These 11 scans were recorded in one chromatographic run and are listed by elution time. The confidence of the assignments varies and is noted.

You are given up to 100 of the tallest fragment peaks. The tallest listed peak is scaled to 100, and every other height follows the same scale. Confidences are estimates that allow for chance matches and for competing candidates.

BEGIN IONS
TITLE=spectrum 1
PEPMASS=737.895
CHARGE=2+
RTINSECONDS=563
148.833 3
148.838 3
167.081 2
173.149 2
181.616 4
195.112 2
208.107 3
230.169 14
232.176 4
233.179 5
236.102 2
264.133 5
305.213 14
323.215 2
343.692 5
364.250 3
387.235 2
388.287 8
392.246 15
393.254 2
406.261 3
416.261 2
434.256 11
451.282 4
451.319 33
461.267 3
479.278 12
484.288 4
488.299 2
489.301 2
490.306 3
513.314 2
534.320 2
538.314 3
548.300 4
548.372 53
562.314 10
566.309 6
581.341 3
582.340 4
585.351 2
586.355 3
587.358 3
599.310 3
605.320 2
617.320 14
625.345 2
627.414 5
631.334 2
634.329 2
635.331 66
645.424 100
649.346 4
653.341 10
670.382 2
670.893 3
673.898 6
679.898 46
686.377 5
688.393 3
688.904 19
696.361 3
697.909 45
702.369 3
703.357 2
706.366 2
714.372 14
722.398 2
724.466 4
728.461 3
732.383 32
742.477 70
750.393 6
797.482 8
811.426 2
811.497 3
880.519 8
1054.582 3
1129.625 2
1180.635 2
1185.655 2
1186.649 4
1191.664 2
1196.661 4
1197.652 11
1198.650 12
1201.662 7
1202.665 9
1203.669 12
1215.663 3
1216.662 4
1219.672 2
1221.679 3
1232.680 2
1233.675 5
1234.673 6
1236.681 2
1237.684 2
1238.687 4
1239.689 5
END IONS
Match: (+304.21)-SSSS(+79.97)PPPK(+304.21) [0.99]
Intensity explained: 51%
Source protein: Serine/arginine repetitive matrix protein 2 (SRRM2, Q9UQ35)
Location: 817-824
Protein's organism: Homo sapiens
Order not shown by the fragments: none
Labelled peaks:
- 195.112: int PP
- 305.213: cleaved tag
- 364.250: a1
- 392.246: b1
- 451.282: a2
- 451.319: y1
- 461.267: b2-H2O
- 479.278: b2
- 538.314: a3
- 548.300: b3-H2O
- 548.372: y2
- 566.309: b3
- 627.414: y3-H2O
- 635.331: b4-H3PO4
- 645.424: y3
- 688.904: precursor-H3PO4++
- 724.466: y4-H2O
- 732.383: b5-H3PO4
- 742.477: y4
- 811.497: y5-H3PO4

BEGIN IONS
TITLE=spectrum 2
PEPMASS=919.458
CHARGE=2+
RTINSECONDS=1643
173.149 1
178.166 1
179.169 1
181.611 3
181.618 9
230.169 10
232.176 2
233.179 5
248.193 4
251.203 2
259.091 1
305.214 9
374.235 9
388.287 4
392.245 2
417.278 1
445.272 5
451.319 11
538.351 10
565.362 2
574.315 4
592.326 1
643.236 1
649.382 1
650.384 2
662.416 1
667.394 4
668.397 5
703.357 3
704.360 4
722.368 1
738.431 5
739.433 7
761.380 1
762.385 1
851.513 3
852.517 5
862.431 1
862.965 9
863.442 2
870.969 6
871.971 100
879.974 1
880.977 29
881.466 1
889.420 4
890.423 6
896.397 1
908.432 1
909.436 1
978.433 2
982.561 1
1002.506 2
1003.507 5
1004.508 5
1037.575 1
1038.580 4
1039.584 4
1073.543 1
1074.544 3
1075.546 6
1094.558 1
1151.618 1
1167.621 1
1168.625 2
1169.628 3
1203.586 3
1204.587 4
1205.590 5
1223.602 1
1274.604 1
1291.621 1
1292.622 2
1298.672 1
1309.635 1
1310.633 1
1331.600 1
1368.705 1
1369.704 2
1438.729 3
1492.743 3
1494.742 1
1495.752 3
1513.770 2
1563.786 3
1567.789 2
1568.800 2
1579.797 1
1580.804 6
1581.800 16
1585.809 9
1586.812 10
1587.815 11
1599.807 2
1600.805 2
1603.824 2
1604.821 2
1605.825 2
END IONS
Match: (+304.21)-S(+79.97)AEEGELAESK(+304.21) [0.90]
Intensity explained: 14%
Source protein: 182 kDa tankyrase-1-binding protein (TNKS1BP1, Q9C0C2)
Location: 1666-1676
Protein's organism: Homo sapiens
Order not shown by the fragments: S1-E4, G5-E6
Labelled peaks:
- 305.214: cleaved tag
- 445.272: b2-H3PO4
- 451.319: y1
- 538.351: y2
- 574.315: b3-H3PO4
- 649.382: y3-H2O
- 667.394: y3
- 703.357: b4-H3PO4
- 738.431: y4
- 851.513: y5
- 889.420: b6-H3PO4
- 1002.506: b7-H3PO4
- 1037.575: y7
- 1073.543: b8-H3PO4

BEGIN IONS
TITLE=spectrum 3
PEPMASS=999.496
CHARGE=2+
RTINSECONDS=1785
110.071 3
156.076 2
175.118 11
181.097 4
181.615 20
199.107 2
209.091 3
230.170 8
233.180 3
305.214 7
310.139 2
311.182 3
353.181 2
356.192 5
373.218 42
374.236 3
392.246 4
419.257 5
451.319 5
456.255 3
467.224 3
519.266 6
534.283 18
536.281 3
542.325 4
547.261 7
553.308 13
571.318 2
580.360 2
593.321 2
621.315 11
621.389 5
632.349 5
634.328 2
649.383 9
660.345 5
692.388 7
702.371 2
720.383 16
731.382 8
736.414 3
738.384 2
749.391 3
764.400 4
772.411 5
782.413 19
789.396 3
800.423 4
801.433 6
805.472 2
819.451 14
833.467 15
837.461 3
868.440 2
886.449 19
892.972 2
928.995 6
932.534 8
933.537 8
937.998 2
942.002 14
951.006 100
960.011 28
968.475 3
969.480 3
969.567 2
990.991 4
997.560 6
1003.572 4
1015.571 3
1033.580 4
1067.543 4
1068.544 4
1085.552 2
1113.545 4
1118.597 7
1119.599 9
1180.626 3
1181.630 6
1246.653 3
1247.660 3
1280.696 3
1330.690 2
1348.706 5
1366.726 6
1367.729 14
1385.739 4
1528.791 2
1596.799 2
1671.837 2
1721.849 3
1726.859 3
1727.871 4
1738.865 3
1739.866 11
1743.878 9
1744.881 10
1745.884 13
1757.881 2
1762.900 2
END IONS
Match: (+304.21)-NDSVIVADQTPT(+79.97)PTR [0.60]; or (+304.21)-NDSVIVADQT(+79.97)PTPTR [0.40]
The peaks do not settle the modification site.
Source protein: Cyclic AMP-dependent transcription factor ATF-2 (ATF2, P15336)
Location: 60-74
Protein's organism: Homo sapiens
Labelled peaks, assuming the first:
- 175.118: y1
- 305.214: cleaved tag
- 356.192: y3-NH3
- 373.218: y3
- 419.257: b1
- 456.255: y4-H3PO4
- 534.283: b2
- 553.308: y5-H3PO4
- 593.321: a3
- 621.315: b3
- 692.388: a4
- 702.371: b4-H2O
- 720.383: b4
- 782.413: y7-H3PO4
- 805.472: a5
- 833.467: b5
- 932.534: b6
- 933.537: b6 iso1
- 968.475: y9-H3PO4
- 969.480: y9-H3PO4 iso1
- 1003.572: b7
- 1067.543: y10-H3PO4
- 1068.544: y10-H3PO4 iso1
- 1118.597: b8
- 1119.599: b8 iso1
- 1180.626: y11-H3PO4
- 1246.653: b9
- 1247.660: b9 iso1
- 1366.726: y13-H3PO4

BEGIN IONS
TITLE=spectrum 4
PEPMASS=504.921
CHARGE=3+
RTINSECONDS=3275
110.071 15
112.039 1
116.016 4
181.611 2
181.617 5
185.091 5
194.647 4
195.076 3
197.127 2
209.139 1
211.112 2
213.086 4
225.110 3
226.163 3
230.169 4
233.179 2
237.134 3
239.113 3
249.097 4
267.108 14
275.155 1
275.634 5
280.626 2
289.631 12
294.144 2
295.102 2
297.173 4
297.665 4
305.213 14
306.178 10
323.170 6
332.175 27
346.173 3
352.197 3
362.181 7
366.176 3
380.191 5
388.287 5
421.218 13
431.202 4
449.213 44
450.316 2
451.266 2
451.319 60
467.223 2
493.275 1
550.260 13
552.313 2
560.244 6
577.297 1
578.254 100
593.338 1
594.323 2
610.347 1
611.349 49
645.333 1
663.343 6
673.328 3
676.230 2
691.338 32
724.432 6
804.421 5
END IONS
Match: (+42.01)-S(+79.97)TVHEILC(+57.02)K(+304.21) [0.90]; or (+42.01)-ST(+79.97)VHEILC(+57.02)K(+304.21) [0.10]
The peaks do not settle the modification site.
Intensity explained: 74%
Order not shown by the fragments: S1-V3, H4-E5
Labelled peaks, assuming the first:
- 110.071: immonium H
- 209.139: int VH-CO
- 213.086: b2-H3PO4
- 225.110: b4-H3PO4++
- 226.163: y1++
- 237.134: int VH
- 239.113: int HE-CO
- 249.097: int HE-H2O
- 267.108: int HE
- 289.631: b5-H3PO4++
- 297.665: y2-NH3++
- 305.213: cleaved tag
- 306.178: y2++
- 346.173: b6-H3PO4++
- 362.181: int HEI-H2O
- 366.176: int VHE
- 380.191: int HEI
- 449.213: b4-H3PO4
- 451.319: y1
- 467.223: int TVHE
- 493.275: int HEIL
- 552.313: y6++
- 578.254: b5-H3PO4
- 593.338: y7-NH3++
- 594.323: y2-NH3
- 611.349: y2
- 676.230: b5
- 691.338: b6-H3PO4
- 724.432: y3
- 804.421: b7-H3PO4

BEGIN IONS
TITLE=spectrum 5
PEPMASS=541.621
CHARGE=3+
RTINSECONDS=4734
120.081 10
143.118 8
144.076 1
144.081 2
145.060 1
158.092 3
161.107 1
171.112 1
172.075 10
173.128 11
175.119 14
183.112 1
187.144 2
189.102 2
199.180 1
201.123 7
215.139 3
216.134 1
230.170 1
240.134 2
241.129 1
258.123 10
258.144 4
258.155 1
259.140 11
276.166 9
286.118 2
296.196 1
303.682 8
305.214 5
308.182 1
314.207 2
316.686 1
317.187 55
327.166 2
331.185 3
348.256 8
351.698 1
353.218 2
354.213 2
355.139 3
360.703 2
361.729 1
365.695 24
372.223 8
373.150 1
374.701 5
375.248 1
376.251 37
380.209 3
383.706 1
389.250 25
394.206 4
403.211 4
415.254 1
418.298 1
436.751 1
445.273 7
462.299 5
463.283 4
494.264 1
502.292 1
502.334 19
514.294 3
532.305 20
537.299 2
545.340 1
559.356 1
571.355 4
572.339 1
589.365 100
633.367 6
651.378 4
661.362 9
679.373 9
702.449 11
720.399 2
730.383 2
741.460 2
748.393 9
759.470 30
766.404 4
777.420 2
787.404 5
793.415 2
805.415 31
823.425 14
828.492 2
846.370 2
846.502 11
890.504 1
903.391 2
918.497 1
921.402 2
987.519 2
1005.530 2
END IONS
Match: (+304.21)-ASS(+79.97)FSGISILTR [0.95]
Intensity explained: 62%
Source protein: R3H domain-containing protein 2 (R3HDM2, Q9Y2K5)
Location: 347-358
Protein's organism: Homo sapiens
Order not shown by the fragments: S3-F4
Labelled peaks:
- 120.081: immonium F
- 143.118: int GI-CO
- 145.060: int SG
- 158.092: y1-NH3
- 171.112: int GI
- 173.128: int IS-CO
- 175.119: y1
- 183.112: int IS-H2O
- 187.144: int LT-CO
- 201.123: int IS
- 215.139: int LT
- 240.134: int SGI-H2O
- 258.144: int SGI
- 258.155: y2-H2O
- 259.140: y2-NH3
- 276.166: y2
- 296.196: int ISI-H2O
- 305.214: cleaved tag
- 314.207: int ISI
- 348.256: a1
- 372.223: y3-NH3
- 376.251: b1
- 389.250: y3
- 415.254: int SILT
- 445.273: b2-H2O
- 463.283: b2
- 502.334: y4
- 532.305: b3-H3PO4
- 571.355: y5-H2O
- 572.339: y5-NH3
- 589.365: y5
- 679.373: b4-H3PO4
- 702.449: y6
- 741.460: y7-H2O
- 759.470: y7
- 766.404: b5-H3PO4
- 823.425: b6-H3PO4
- 828.492: y8-H2O
- 846.370: b5-H2O
- 846.502: y8
- 903.391: b6-H2O
- 921.402: b6

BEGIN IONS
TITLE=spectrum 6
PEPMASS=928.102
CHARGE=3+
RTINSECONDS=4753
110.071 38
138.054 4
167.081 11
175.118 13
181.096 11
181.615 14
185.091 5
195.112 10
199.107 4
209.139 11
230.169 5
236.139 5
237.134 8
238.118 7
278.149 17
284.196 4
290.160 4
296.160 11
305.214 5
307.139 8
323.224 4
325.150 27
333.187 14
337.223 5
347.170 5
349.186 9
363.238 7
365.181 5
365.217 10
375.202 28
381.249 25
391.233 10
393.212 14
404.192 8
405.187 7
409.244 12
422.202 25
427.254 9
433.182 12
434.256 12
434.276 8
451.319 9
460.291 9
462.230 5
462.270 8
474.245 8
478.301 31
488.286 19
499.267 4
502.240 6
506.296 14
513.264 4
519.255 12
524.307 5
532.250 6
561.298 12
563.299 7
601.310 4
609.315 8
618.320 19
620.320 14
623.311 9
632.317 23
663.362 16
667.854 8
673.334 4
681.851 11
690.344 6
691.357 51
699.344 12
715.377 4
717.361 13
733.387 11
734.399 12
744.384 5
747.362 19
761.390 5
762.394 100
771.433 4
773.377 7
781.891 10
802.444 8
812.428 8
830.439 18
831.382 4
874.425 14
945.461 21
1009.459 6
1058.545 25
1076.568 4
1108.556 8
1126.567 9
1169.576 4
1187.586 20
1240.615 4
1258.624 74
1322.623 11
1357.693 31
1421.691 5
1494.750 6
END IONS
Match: (+304.21)-EEGAAPS(+79.97)PTHVAELATM(+15.99)EVESAR [0.95]
Intensity explained: 46%
Source protein: Sorting nexin-15 (SNX15, Q9NRS6)
Location: 221-243
Protein's organism: Homo sapiens
Order not shown by the fragments: P6-H10, A12-L14, A15-M17, S21-A22
Labelled peaks:
- 110.071: immonium H
- 175.118: y1
- 305.214: cleaved tag
- 333.187: y3
- 434.256: b1
- 462.230: y4
- 561.298: y5
- 563.299: b2
- 620.320: b3
- 632.317: b10-H3PO4++
- 663.362: a4
- 681.851: b11-H3PO4++
- 690.344: y6
- 691.357: b4
- 734.399: a5
- 744.384: b5-H2O
- 762.394: b5
- 773.377: y7-CH4SO
- 781.891: b13-H3PO4++
- 874.425: y8-CH4SO
- 945.461: y9-CH4SO
- 1009.459: y9
- 1058.545: y10-CH4SO
- 1126.567: b9-H3PO4
- 1187.586: y11-CH4SO
- 1258.624: y12-CH4SO
- 1322.623: y12
- 1357.693: y13-CH4SO
- 1421.691: y13
- 1494.750: y14-CH4SO

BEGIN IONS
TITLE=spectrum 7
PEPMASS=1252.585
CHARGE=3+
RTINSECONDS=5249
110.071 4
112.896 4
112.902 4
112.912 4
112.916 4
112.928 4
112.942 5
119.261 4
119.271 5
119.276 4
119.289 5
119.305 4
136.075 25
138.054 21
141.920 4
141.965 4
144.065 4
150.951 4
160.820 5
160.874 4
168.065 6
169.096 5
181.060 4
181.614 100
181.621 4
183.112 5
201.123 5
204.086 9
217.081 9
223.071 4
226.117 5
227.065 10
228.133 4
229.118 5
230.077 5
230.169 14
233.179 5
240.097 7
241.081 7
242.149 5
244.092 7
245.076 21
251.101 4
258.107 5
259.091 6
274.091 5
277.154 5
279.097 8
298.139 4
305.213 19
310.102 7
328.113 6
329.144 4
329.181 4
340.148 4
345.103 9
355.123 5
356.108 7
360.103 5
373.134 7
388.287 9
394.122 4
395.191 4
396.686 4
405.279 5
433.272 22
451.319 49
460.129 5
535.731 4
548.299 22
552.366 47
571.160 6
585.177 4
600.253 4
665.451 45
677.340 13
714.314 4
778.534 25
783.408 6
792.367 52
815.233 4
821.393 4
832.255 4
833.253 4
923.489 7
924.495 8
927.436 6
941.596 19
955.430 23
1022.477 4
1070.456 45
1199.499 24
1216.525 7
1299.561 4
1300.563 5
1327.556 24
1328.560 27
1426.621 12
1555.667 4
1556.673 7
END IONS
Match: (+304.21)-QDEDYDEQVEESLQDEDDNDVYILTK(+304.21) [0.99]
Intensity explained: 65%
Source protein: Importin-5 (IPO5, O00410)
Location: 816-841
Protein's organism: Homo sapiens
Order not shown by the fragments: E11-V21
Labelled peaks:
- 136.075: immonium Y
- 183.112: int SL-H2O
- 201.123: int SL
- 217.081: int ES
- 227.065: int DE-H2O
- 228.133: int QV
- 229.118: int VE
- 230.077: int DN
- 240.097: int EQ-H2O
- 241.081: int EE-H2O
- 242.149: int LQ
- 244.092: int QD
- 245.076: int DE
- 251.101: int DY-CO
- 258.107: int EQ
- 259.091: int EE
- 277.154: int YI
- 279.097: int DY
- 305.213: cleaved tag
- 329.144: int NDV
- 329.181: int SLQ
- 345.103: int DDN
- 355.123: int DEQ-H2O
- 360.103: int DED
- 373.134: int DEQ
- 394.122: int DYD
- 405.279: a1
- 433.272: b1
- 451.319: y1
- 460.129: int DDND
- 548.299: b2
- 552.366: y2
- 665.451: y3
- 677.340: b3
- 778.534: y4
- 792.367: b4
- 927.436: a5
- 941.596: y5
- 955.430: b5
- 1070.456: b6
- 1199.499: b7
- 1299.561: a8
- 1300.563: a8 iso1
- 1327.556: b8
- 1328.560: b8 iso1
- 1426.621: b9
- 1555.667: b10
- 1556.673: b10 iso1

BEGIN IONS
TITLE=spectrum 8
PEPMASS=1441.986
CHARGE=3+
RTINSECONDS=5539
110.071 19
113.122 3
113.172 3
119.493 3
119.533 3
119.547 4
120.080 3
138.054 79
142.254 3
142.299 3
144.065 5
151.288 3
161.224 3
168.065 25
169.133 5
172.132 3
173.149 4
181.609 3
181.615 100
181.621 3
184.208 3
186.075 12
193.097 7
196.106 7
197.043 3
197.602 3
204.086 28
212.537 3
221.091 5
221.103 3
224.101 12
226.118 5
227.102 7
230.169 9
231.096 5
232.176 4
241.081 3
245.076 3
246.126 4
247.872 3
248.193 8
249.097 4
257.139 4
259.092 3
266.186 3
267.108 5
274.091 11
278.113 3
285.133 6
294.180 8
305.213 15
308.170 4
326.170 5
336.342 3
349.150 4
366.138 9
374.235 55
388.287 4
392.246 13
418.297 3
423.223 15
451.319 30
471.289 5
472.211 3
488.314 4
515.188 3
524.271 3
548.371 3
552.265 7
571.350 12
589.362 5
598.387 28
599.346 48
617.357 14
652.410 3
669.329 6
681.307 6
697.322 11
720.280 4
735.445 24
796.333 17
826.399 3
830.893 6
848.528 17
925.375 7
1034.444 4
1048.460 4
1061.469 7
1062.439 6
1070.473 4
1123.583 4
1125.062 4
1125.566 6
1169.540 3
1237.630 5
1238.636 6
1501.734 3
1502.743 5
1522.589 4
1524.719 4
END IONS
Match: (+304.21)-S(+79.97)PQPPVEEEDEHFDDTVVC(+57.02)LDTYNC(+57.02)DLHFK(+304.21) [0.90]
Intensity explained: 30%
Source protein: Heterogeneous nuclear ribonucleoprotein U (HNRNPU, Q00839)
Location: 271-300
Protein's organism: Homo sapiens
Order not shown by the fragments: P2-Q3, P4-D21, T22-Y23, C25-D26
Labelled peaks:
- 110.071: immonium H
- 120.080: immonium F
- 294.180: int PPV
- 305.213: cleaved tag
- 326.170: int PVE
- 423.223: int PPVE
- 451.319: y1
- 471.289: b2-H3PO4
- 472.211: b1
- 515.188: int HFDD
- 552.265: int PPVEE
- 598.387: y2
- 599.346: b3-H3PO4
- 669.329: a3
- 681.307: int PPVEEE
- 697.322: b3
- 735.445: y3
- 830.893: b12-H3PO4++
- 848.528: y4
- 1123.583: y6
- 1237.630: y7
- 1238.636: y7 iso1
- 1501.734: y9
- 1502.743: y9 iso1

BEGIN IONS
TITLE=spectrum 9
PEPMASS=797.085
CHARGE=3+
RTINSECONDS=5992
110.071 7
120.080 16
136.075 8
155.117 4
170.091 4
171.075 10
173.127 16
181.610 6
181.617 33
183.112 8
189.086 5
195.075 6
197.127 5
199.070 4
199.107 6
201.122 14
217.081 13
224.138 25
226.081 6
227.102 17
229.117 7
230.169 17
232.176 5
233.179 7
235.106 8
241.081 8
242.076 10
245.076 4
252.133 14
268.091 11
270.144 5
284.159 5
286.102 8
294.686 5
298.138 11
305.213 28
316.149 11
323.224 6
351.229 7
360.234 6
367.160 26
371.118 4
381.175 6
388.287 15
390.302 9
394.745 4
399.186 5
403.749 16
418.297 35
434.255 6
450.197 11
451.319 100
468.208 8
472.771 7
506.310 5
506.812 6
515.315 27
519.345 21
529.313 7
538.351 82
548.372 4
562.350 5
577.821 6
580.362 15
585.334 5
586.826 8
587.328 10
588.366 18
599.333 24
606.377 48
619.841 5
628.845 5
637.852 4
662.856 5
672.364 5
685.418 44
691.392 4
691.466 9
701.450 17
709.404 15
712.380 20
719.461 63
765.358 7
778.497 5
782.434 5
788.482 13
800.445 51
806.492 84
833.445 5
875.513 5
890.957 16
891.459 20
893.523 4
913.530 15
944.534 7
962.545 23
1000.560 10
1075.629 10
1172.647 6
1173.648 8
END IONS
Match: (+304.21)-ITSLSSS(+79.97)LDTSLDFSK(+304.21) [0.80]; or (+304.21)-ITSLSSSLDT(+79.97)SLDFSK(+304.21) [0.10]
The peaks do not settle the modification site.
Source protein: UV radiation resistance-associated gene protein (UVRAG, Q9P2Y5)
Location: 544-559
Protein's organism: Homo sapiens
Labelled peaks, assuming the first:
- 120.080: immonium F
- 171.075: int TS-H2O
- 173.127: int SL-CO
- 183.112: int SL-H2O
- 189.086: int TS
- 199.070: int DT-H2O
- 201.122: int SL
- 217.081: int DT
- 229.117: int LD
- 235.106: int FS
- 298.138: int SLD-H2O
- 305.213: cleaved tag
- 316.149: int SLD
- 390.302: a1
- 418.297: b1
- 451.319: y1
- 519.345: b2
- 538.351: y2
- 588.366: b3-H2O
- 606.377: b3
- 685.418: y3
- 691.466: a4
- 701.450: b4-H2O
- 719.461: b4
- 778.497: a5
- 782.434: y4-H2O
- 788.482: b5-H2O
- 800.445: y4
- 806.492: b5
- 875.513: b6-H2O
- 893.523: b6
- 913.530: y5
- 962.545: b7-H3PO4
- 1000.560: y6
- 1075.629: b8-H3PO4

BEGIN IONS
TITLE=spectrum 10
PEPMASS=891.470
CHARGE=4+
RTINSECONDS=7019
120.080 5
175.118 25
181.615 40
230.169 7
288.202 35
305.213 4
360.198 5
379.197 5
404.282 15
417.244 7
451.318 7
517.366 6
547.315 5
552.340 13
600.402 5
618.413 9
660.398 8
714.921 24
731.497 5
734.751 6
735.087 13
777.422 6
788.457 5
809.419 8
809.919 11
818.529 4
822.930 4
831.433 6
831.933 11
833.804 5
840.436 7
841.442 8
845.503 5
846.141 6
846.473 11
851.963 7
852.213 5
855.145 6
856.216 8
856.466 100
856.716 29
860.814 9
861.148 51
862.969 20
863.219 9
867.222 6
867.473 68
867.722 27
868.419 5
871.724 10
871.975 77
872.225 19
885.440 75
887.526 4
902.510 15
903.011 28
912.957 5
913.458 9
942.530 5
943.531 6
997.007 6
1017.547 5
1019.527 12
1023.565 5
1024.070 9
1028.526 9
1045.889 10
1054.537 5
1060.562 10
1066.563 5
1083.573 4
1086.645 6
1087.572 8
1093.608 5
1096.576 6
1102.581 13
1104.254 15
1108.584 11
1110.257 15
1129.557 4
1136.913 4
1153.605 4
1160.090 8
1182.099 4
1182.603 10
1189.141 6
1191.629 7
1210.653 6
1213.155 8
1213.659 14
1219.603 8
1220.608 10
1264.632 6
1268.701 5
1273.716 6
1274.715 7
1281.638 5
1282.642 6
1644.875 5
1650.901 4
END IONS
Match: (+304.21)-VLTLSERPLDFLDLERPPTT(+79.97)PQNEEIR [0.80]; or (+304.21)-VLTLSERPLDFLDLERPPT(+79.97)TPQNEEIR [0.15]
The peaks do not settle the modification site.
Source protein: Mitochondrial fission factor (MFF, Q9GZY8)
Location: 119-145
Protein's organism: Homo sapiens
Labelled peaks, assuming the first:
- 120.080: immonium F
- 175.118: y1
- 288.202: y2
- 305.213: cleaved tag
- 404.282: b1
- 417.244: y3
- 517.366: b2
- 552.340: b7++
- 600.402: b3-H2O
- 618.413: b3
- 714.921: b10++
- 731.497: b4
- 734.751: b16+++
- 735.087: b16+++ iso1
- 788.457: b11++
- 818.529: b5
- 831.433: y14-H3PO4++
- 831.933: y14-H3PO4++ iso1
- 868.419: y7-NH3
- 885.440: y7
- 902.510: b13++
- 903.011: b13++ iso1
- 1023.565: b15++
- 1024.070: b15++ iso1
- 1086.645: b7-NH3

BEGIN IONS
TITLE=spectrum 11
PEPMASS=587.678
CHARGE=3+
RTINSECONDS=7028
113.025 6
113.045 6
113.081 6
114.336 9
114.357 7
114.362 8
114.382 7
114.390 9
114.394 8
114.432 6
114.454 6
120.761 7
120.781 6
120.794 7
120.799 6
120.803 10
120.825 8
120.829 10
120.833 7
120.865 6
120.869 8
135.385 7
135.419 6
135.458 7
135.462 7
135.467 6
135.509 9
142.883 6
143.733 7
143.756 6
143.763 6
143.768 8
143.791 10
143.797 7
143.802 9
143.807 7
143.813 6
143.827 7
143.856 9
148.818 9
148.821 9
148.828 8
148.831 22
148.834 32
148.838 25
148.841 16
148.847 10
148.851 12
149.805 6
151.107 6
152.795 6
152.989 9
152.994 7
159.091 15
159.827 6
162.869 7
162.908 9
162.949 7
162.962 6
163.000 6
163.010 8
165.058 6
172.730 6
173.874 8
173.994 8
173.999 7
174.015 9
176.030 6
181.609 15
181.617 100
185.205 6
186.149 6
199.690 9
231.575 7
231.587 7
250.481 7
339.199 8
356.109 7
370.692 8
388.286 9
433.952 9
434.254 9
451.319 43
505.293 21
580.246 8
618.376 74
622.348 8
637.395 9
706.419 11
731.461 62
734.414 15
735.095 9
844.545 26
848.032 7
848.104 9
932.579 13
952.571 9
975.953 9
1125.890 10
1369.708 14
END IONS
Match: (+304.21)-EALLLLS(+79.97)WK(+304.21) [0.99]
Intensity explained: 25%
Source protein: Dipeptidyl peptidase 9 (DPP9, Q86TI2)
Location: 98-106
Protein's organism: Homo sapiens
Order not shown by the fragments: L6-S7
Labelled peaks:
- 159.091: immonium W
- 434.254: b1
- 451.319: y1
- 505.293: b2
- 618.376: b3
- 637.395: y2
- 706.419: y3-H3PO4
- 731.461: b4
- 844.545: b5
- 932.579: y5-H3PO4

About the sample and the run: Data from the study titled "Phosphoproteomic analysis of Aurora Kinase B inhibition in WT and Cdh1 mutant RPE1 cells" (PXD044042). Biological source: Homo sapiens. The study asks how inhibition of Aurora kinase B with barasertib changes protein phosphorylation in wild-type and Cdh1 mutant RPE1 cells. Conditions were multiplexed with TMT16 labelling, and phosphopeptides were enriched and analysed; both runs hold the pooled labelled mix. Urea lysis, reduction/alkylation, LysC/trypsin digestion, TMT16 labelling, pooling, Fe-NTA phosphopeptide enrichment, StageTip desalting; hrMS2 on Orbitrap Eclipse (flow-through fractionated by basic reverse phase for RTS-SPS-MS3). Experimental condition: strain: RPE1; material: cells; tmt mix: wild type and Cdh1 mutant, barasertib and untreated. Protein cleavage by trypsin. Note that the data were acquired on Orbitrap Eclipse with HCD fragmentation.